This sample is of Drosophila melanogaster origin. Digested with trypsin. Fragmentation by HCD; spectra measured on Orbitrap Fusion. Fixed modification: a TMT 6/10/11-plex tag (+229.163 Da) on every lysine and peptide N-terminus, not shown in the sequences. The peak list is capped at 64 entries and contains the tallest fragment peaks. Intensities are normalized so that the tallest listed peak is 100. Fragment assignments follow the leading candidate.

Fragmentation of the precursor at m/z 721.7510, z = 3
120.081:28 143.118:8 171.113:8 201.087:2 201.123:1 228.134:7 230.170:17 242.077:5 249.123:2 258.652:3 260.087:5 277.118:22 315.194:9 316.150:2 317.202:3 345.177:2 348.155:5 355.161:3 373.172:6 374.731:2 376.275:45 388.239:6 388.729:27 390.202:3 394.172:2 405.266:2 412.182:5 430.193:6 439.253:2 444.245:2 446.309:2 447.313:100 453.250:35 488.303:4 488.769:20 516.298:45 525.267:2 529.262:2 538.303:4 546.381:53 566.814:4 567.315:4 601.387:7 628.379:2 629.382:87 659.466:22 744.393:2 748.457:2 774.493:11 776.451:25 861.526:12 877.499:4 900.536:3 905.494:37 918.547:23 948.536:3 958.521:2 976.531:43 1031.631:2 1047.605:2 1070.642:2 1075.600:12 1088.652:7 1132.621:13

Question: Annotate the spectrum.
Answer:
| m/z | ion |
|---|---|
| 376.275 | y1+ |
| 447.313 | y2+ |
| 546.381 | y3+ |
| 659.466 | y4+ |
| 774.493 | y5+ |
| 861.526 | y6+ |
| 918.547 | y7+ |
| 1031.631 | y8+ |
| 1088.652 | y9+ |
| 317.202 | b1+ |
| 388.239 | b2+ |
| 516.298 | b3+ |
| 629.382 | b4+ |
| 776.451 | b5+ |
| 905.494 | b6+ |
| 976.531 | b7+ |
| 1075.600 | b8+ |
| 1132.621 | b9+ |
| 900.536 | y7-H2O+ |
| 1070.642 | y9-H2O+ |
| 958.521 | b7-H2O+ |
| 488.303 | a3+ |
| 601.387 | a4+ |
| 748.457 | a5+ |
| 877.499 | a6+ |
| 948.536 | a7+ |
| 1047.605 | a8+ |
| 143.118 | int(AV-CO) |
| 171.113 | int(AV) |
| 201.087 | int(EA) |
| 228.134 | int(AVG) |
| 242.077 | int(GSD-H2O) |
| 249.123 | int(FE-CO) |
| 260.087 | int(GSD) |
| 277.118 | int(FE) |
| 316.150 | int(SDL) |
| 348.155 | int(FEA) |
| 373.172 | int(LGSD) |
| 390.202 | int(IFE) |
| 120.081 | Imm-F |
| 230.170 | whole tag |

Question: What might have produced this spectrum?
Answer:
1. SAQIFEAVGLGSDLVAK (prob. 99%)

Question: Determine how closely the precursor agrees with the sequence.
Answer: The theoretical m/z is 721.7524, which gives an error of -1.9 ppm.

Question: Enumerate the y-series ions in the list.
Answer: y1, y2, y3, y4, y5, y6, y7, y8 and y9.